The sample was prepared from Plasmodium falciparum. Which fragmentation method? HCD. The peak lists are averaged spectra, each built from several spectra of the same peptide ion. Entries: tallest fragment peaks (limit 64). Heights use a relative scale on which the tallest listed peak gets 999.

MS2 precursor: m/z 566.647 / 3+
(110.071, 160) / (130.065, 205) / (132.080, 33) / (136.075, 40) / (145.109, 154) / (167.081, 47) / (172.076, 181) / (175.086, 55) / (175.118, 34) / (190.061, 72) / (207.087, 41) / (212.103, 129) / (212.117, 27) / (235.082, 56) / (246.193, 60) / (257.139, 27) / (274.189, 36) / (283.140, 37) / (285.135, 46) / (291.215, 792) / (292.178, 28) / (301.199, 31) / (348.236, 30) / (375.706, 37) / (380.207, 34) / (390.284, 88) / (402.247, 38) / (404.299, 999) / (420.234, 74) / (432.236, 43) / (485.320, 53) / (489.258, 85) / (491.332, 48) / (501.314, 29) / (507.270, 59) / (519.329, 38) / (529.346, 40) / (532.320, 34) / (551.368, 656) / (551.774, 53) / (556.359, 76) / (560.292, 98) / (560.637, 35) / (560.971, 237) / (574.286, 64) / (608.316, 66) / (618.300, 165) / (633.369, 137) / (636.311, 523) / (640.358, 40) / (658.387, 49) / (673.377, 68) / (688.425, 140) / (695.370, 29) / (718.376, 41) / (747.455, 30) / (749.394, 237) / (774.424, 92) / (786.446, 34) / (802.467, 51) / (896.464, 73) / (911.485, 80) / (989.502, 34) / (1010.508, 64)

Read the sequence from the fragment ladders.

The precursor at m/z 566.647, charge 3+, has a neutral mass of 1696.919 Da.

y ladder as read from the C-terminus, with water plus a proton (19.018) as the base:
y1 291.215: +272.197 = K(+144.10)
y2 404.299: +113.084 = L/I
y3 551.368: +147.069 = F
y4 688.425: +137.057 = H
y5 802.467: +114.042 = N
Interval from the last y ion to the full peptide (MH+): 895.46 = an unresolved gap

Series: b; read from: N-terminus; start: a proton (1.007):
b1 292.178: +291.171 = F with the terminal +144.10
b2 420.234: +128.056 = Q
b3 507.270: +87.036 = S
b4 636.311: +129.041 = E
b5 749.394: +113.083 = L/I
b6 896.464: +147.070 = F
b7 1010.508: +114.044 = N

Peptide: (+144.10)-FQSEIFNHFLK(+144.10) | calculated mass: 1696.918 Da. The masses do not tell L from I, so that choice is not read from the ladders.

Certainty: confident
Fragment matches:
Imm-H	110.071
tag ion	145.109
internal HF-CO	257.139
y(1)-NH3	274.189
internal HF	285.135
y(1)	291.215
b(1)	292.178
y(2)	404.299
b(2)	420.234
b(3)-H2O	489.258
b(3)	507.270
y(3)	551.368
parent-NH3 3+	560.971
b(8) 2+	574.286
a(4)	608.316
b(4)-H2O	618.300
b(4)	636.311
y(4)	688.425
b(5)	749.394
y(5)	802.467
b(6)	896.464
b(7)	1010.508